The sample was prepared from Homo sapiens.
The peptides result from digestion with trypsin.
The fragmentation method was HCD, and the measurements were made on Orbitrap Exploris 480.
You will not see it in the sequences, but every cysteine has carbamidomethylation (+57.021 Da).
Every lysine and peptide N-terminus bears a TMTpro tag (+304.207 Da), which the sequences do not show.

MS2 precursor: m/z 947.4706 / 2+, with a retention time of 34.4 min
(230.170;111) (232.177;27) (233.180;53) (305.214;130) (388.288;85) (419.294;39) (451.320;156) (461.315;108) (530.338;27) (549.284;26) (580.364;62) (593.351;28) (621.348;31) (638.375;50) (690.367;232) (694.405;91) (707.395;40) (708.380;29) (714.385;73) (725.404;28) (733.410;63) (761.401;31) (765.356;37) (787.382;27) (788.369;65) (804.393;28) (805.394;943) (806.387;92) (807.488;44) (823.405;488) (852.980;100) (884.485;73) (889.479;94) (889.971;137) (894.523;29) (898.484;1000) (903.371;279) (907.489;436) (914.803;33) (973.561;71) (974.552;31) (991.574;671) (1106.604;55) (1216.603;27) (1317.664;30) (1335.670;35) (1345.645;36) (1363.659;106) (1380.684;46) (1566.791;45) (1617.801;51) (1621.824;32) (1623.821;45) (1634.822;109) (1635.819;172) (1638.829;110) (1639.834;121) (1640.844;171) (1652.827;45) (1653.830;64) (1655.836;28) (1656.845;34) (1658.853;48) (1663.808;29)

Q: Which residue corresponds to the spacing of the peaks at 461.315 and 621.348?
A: Subtraction gives 160.033, which matches the residue mass of cysteine (C) with carbamidomethylation (160.031).

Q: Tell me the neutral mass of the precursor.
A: A neutral mass of 1892.927 Da follows from (m/z − 1.00728) × 2.

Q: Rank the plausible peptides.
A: RCS(+79.97)DPSLNEK
Est. probability: 99%
Next best: none

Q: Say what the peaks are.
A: y1 at 451.320, y2 at 580.364, y3 at 694.405, y4 at 807.488, y5 at 894.523, y6 at 991.574, y7 at 1106.604, b1 at 461.315, b2 at 621.348, b4 at 903.371, y6-H2O at 973.561, y6-NH3 at 974.552, b3-H3PO4 at 690.367, b4-H3PO4 at 805.394, b8-H3PO4 at 1216.603, b9-H3PO4 at 1345.645, a2 at 593.351, precursor-H3PO4++ at 898.484, cleaved tag at 305.214

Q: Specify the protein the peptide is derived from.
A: Phosphatidylinositol-3,5-bisphosphate 3-phosphatase MTMR3 (MTMR3, Q13615), residues 631 to 640.

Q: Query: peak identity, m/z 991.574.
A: m/z 991.574 is labelled y6, which refers to the last 6 residues (PSLNEK), charge 1+.

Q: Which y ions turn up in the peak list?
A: y1, y2, y3, y4, y5, y6 and y7.